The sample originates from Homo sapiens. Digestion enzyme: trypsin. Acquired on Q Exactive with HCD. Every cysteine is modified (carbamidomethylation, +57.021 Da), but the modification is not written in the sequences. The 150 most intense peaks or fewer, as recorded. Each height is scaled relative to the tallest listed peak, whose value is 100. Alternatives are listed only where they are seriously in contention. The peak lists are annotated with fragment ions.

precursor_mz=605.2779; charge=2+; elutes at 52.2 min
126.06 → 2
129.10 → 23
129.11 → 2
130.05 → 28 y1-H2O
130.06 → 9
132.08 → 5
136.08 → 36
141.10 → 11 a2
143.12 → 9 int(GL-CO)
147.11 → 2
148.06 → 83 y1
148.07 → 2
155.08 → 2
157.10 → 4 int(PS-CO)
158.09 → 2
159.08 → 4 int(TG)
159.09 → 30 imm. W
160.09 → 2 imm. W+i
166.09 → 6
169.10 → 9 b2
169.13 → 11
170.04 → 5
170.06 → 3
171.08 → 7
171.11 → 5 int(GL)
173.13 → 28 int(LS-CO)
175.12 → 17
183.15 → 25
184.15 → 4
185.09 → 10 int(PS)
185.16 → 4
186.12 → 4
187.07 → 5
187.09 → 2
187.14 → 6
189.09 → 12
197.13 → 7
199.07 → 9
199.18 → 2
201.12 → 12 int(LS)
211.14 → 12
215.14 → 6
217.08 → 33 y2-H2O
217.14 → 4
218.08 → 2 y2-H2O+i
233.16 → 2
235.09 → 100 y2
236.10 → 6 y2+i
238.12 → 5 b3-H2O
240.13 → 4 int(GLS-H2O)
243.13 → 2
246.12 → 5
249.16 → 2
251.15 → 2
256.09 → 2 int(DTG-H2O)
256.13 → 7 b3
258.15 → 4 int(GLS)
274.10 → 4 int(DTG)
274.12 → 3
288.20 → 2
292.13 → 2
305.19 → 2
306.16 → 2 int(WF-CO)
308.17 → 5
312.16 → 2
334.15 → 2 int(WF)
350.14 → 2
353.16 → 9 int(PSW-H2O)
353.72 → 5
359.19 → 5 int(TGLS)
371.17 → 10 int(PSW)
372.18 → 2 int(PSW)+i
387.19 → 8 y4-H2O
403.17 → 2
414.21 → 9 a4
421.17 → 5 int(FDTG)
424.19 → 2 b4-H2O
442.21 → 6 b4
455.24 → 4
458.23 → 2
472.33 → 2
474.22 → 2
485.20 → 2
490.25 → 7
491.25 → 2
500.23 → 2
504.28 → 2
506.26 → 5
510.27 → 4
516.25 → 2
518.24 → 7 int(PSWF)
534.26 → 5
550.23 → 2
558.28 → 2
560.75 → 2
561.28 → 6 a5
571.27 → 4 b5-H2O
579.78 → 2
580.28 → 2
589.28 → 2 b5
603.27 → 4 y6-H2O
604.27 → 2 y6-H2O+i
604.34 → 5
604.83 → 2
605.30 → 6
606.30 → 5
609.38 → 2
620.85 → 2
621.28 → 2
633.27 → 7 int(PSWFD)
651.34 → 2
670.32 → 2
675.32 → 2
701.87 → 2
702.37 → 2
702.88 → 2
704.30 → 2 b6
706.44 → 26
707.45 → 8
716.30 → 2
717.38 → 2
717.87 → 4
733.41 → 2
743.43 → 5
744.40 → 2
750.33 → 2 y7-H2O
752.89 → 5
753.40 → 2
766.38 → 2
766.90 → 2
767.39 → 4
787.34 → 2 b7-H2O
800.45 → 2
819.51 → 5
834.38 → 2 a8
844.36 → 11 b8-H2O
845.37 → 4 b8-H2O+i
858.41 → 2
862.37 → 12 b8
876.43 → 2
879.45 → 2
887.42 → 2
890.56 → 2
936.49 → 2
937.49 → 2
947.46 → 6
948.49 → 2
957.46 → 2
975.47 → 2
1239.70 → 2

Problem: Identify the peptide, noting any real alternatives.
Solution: APSWFDTGLSE
Match confidence: high, 99%

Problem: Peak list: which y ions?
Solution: y1 and y2.

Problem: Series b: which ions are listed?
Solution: b2, b3, b4, b5, b6 and b8.